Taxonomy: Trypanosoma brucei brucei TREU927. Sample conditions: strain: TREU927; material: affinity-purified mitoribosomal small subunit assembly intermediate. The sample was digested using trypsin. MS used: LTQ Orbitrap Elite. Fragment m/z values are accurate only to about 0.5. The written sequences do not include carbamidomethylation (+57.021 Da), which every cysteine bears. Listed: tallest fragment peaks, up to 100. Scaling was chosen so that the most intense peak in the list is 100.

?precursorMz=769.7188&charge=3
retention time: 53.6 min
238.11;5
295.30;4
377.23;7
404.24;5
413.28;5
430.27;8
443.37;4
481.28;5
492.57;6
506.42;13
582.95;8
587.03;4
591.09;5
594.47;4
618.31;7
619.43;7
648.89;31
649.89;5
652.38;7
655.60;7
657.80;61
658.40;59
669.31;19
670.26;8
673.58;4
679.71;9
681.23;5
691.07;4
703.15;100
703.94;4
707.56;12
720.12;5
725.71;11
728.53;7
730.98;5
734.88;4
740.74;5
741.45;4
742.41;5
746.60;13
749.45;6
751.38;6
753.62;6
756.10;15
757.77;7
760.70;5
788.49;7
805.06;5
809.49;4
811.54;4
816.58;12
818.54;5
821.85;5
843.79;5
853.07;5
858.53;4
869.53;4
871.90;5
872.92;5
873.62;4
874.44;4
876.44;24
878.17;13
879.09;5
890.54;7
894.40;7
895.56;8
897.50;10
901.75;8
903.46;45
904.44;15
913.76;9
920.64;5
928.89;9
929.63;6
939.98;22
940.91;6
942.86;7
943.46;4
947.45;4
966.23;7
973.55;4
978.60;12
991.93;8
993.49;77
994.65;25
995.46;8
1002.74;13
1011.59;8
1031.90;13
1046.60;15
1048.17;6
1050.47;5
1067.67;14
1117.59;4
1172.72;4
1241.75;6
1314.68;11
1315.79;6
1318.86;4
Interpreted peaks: 377.23 -> y3 +MAR, 506.42 -> y4 +E, 669.31 -> y5 +Y, 816.58 -> y6 +F, 903.46 -> y7 +S, 1002.74 -> y8 +V, 1314.68 -> y11 +PTN, 657.80 -> y11++, 707.56 -> y12++ +V, 894.40 -> b9, 993.49 -> b10 +V, 703.15 -> b14++, 746.60 -> b15++ +S, 1031.90 -> b19++, 648.89 -> y11-H2O++, 878.17 -> y16-H2O++, 876.44 -> b9-H2O, 670.26 -> y5 13C, 904.44 -> y7 13C, 994.65 -> b10 13C, 1315.79 -> y11 13C
Peptide matches:
1. VPPLQSNASVPTNVSFYEMAR (0.90)
Modified residues: none; Chemical formula: C102H159N27O32S; Monoisotopic mass: 2306.1365 Da; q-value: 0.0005; Protein: Enoyl-CoA hydratase/isomerase domain-containing protein (Tb11.01.1910, Q383R4); Location: 982-1002; Species: Trypanosoma brucei; Neutral mass: 2306.135 Da